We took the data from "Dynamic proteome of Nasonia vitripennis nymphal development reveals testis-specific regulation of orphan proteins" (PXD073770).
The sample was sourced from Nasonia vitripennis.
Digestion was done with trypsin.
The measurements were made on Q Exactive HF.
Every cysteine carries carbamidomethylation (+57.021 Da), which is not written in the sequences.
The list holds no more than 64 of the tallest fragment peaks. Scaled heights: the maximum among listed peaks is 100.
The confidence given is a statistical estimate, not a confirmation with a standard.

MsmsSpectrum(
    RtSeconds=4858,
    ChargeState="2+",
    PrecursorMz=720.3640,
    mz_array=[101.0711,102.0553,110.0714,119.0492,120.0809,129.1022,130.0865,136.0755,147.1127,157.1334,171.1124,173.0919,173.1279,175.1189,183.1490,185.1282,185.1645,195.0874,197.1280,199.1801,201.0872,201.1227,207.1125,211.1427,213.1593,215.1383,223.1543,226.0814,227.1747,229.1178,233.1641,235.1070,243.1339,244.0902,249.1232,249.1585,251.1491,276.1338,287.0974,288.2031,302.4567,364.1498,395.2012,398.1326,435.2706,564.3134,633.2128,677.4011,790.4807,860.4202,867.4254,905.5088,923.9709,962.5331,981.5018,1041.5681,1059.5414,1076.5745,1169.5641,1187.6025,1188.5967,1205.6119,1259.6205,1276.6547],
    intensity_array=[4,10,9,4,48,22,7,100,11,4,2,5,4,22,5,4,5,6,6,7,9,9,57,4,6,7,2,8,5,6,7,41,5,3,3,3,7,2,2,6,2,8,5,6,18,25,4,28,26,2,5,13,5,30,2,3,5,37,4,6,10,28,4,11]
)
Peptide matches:
1) YAENGDLLEFIR: 99%
Modified residues: none | Chemical formula: C65H98N16O21 | Mass error: +2.9 ppm | Matched intensity: 77% | Backbone bonds with an ion: 11 of 11 | Residues the ladder does not order: none
Labelled peaks: 175.1189 -> y1; 288.2031 -> y2; 435.2706 -> y3; 564.3134 -> y4; 677.4011 -> y5; 790.4807 -> y6; 905.5088 -> y7; 962.5331 -> y8; 1076.5745 -> y9; 1205.6119 -> y10; 1276.6547 -> y11; 235.1070 -> b2; 364.1498 -> b3; 1059.5414 -> y9-NH3; 1187.6025 -> y10-H2O; 1188.5967 -> y10-NH3; 1259.6205 -> y11-NH3; 633.2128 -> b6-NH3; 207.1125 -> a2; 173.0919 -> int AE-CO; 199.1801 -> int LL-CO; 201.0872 -> int AE; 201.1227 -> int DL-CO; 215.1383 -> int LE-CO; 227.1747 -> int LL; 229.1178 -> int DL; 243.1339 -> int LE; 287.0974 -> int NGD; 102.0553 -> imm E; 120.0809 -> imm F; 136.0755 -> imm Y